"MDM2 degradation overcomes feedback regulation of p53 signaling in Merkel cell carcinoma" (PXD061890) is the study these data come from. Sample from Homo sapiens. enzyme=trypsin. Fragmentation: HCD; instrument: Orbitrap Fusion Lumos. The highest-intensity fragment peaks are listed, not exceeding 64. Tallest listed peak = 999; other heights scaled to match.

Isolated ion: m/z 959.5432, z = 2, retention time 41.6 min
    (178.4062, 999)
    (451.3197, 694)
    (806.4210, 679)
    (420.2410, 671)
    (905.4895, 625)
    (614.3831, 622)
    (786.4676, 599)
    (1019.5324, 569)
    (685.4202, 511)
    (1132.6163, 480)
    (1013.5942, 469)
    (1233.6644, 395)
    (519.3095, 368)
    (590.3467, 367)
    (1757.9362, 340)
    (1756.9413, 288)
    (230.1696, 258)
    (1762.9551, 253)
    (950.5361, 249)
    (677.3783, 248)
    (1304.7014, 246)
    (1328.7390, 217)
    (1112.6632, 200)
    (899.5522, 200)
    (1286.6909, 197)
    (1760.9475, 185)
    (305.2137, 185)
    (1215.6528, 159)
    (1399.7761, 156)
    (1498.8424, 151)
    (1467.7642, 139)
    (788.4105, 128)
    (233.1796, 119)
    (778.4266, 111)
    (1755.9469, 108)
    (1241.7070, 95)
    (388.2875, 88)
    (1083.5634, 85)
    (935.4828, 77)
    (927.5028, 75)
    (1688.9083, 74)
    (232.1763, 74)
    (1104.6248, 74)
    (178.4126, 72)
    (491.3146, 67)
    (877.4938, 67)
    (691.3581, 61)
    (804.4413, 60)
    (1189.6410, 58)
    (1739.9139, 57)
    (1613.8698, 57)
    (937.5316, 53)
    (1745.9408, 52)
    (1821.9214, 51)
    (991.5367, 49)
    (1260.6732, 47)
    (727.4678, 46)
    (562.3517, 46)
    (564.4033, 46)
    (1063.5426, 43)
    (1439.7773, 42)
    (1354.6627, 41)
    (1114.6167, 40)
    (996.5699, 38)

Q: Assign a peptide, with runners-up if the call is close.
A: [TMTpro]-DVASEVNLTAYK[TMTpro]
Estimated confidence: very strong, 99%

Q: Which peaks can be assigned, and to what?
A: 451.3197 is y1, 614.3831 is y2, 685.4202 is y3, 786.4676 is y4, 899.5522 is y5, 1013.5942 is y6, 1112.6632 is y7, 1241.7070 is y8, 1328.7390 is y9, 1399.7761 is y10, 1498.8424 is y11, 420.2410 is b1, 519.3095 is b2, 590.3467 is b3, 677.3783 is b4, 806.4210 is b5, 905.4895 is b6, 1019.5324 is b7, 1132.6163 is b8, 1233.6644 is b9, 1304.7014 is b10, 1467.7642 is b11, 996.5699 is y6-NH3, 788.4105 is b5-H2O, 1215.6528 is b9-H2O, 1286.6909 is b10-H2O, 491.3146 is a2, 562.3517 is a3, 778.4266 is a5, 877.4938 is a6, 991.5367 is a7, 1104.6248 is a8, 1439.7773 is a11, 950.5361 is parent-H2O^2+, 305.2137 is cleaved tag